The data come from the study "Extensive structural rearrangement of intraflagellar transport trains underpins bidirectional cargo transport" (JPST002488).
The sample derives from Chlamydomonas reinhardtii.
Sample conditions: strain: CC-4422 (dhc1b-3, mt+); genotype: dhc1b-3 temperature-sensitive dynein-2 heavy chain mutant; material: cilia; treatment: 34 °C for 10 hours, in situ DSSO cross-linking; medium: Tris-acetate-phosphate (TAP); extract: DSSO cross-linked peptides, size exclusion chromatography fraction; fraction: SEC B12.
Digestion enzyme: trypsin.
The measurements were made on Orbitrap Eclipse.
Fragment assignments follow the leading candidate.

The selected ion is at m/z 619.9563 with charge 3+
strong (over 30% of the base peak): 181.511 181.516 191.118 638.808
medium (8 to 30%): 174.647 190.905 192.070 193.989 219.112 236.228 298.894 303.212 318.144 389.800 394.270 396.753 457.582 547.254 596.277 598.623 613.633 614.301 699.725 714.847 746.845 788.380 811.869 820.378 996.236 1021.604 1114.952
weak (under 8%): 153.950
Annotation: a2 (191.118), b2 (219.112), y5^2 (318.144), y13^3 (547.254), y14^3 (596.277), precursor-64^3 (598.623), y10^2 (638.808), y12-64^2 (714.847), y12^2 (746.845), y13-64^2 (788.380), y13-17^2 (811.869), y13^2 (820.378)
Proposed sequence: AFFTDKRENNPEM[Oxidation]SR
Estimated confidence: strong, 90%
Elemental formula: C78H120N24O27S
Theoretical neutral mass: 1856.8475 Da
Mass error: -0.3 ppm
Share of listed intensity explained: 43%
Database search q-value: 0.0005
From protein: Uncharacterized protein (CHLRE_07g349200v5, A0A2K3DL49)
Residues: 35-49
Taxon: Chlamydomonas reinhardtii
Precursor neutral mass: 1856.847 Da